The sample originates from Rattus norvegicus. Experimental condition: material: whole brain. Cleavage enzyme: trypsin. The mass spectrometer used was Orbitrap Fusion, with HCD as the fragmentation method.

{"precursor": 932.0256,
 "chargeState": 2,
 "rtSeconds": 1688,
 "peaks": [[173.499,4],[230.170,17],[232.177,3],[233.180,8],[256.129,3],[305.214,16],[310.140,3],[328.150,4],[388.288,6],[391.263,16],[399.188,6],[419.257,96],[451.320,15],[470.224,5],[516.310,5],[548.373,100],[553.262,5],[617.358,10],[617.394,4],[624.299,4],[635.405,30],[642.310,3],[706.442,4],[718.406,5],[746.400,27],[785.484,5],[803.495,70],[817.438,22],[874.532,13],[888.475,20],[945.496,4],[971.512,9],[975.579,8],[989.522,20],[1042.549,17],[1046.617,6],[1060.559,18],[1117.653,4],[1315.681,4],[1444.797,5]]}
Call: [TMTpro]-NPTEAATAPASPK[TMTpro]
Certainty: 99%
Modifications: a TMTpro tag on the N-terminus and a TMTpro tag on K13
Chemical formula: C69[13C]14H137N17[15N]4O26
Monoisotopic mass: 1862.0395 Da
Precursor error: -1.5 ppm
Share of listed intensity explained: 91%
Cleavages seen: 12 of 12
Source protein: Neural cell adhesion molecule 1 (Ncam1, A0A8I6ACD2)
Residues: 996-1008
Neutral mass: 1862.037 Da
Residues whose order the peaks leave open: none
Ion assignments: [(548.373, "y2"), (419.257, "b1"), (803.495, "y5"), (635.405, "y3"), (746.400, "b4"), (817.438, "b5"), (989.522, "b7"), (888.475, "b6"), (1060.559, "b8"), (1042.549, "b8-H2O"), (391.263, "a1"), (305.214, "tag ion"), (451.320, "y1"), (874.532, "y6"), (617.358, "b3"), (971.512, "b7-H2O"), (975.579, "y7"), (399.188, "PTEA internal"), (1046.617, "y8"), (718.406, "a4"), (1444.797, "y12"), (516.310, "b2"), (785.484, "y5-H2O"), (470.224, "PTEAA internal"), (706.442, "y4"), (617.394, "y3-H2O"), (328.150, "PTE internal"), (1117.653, "y9"), (1315.681, "b11"), (310.140, "PTE-H2O internal"), (256.129, "PAS internal")]